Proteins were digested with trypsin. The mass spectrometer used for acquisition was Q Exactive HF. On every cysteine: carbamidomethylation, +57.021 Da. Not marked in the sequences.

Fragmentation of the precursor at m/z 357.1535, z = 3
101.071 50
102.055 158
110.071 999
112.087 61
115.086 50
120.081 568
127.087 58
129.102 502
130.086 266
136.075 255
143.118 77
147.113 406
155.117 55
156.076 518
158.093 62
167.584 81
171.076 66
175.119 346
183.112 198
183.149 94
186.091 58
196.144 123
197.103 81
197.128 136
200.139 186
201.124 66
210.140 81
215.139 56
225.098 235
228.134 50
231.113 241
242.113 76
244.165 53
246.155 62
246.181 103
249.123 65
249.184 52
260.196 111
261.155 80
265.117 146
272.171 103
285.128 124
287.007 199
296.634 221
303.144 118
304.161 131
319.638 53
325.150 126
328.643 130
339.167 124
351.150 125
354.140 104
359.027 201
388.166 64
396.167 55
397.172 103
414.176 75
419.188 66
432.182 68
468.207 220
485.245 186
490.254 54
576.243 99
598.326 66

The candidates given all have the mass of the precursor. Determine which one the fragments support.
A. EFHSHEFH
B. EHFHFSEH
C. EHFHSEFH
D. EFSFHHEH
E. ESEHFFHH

Answer: A, EFHSHEFH. Matching b and y ions: 8 for A, 3 for B, 6 for C, 2 for D and 1 for E.

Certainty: confident
Peak identities: y1 = 156.076; y2 = 303.144; y3 = 432.182; y4(2+) = 285.128; y5(2+) = 328.643; y6(2+) = 397.172; y6(3+) = 265.117; b3 = 414.176; b5(2+) = 319.638; y6-H2O(2+) = 388.166; b3-H2O = 396.167; a1 = 102.055; a2 = 249.123; parent-H2O(3+) = 351.150; internal SHE = 354.140; immonium H = 110.071; immonium F = 120.081